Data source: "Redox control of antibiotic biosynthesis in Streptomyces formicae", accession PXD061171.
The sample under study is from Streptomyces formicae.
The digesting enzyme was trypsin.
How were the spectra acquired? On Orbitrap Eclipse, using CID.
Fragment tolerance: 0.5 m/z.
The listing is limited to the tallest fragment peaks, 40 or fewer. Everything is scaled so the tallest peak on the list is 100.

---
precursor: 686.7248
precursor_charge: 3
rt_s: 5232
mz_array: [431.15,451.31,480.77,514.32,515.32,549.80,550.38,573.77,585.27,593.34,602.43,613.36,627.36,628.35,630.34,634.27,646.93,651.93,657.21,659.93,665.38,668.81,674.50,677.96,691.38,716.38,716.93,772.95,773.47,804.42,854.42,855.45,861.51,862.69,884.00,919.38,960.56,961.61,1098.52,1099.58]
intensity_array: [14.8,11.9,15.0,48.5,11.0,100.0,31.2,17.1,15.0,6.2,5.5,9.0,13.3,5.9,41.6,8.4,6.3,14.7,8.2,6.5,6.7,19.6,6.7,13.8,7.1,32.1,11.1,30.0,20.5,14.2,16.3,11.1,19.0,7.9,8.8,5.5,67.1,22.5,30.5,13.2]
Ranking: {"[TMTpro]-IADSIGVPM[Oxidation]QVLPEIR": 0.90}
Mods: a TMTpro tag on the N-terminus and oxidation on M9
Molecular formula: C85[13C]7H157N21[15N]2O27S
Precursor mass error: +0.5 ppm
Bonds covered: 7 of 15
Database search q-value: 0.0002
Protein's organism: Streptomyces formicae
Measured neutral mass: 2057.153 Da
Order not fixed by the main ion series: I1-S4, P8-M9, Q10-V11, P13-R16
Peaks accounted for:
480.77	b7(2+)
514.32	y4
515.32	y4 M+1
549.80	y9(2+)
627.36	y5
691.38	b4
716.38	b11(2+)
772.95	b12(2+)
804.42	b5
854.42	y7
855.45	y7 M+1
861.51	b6
862.69	b6 M+1
960.56	b7
961.61	b7 M+1
1098.52	y9
1099.58	y9 M+1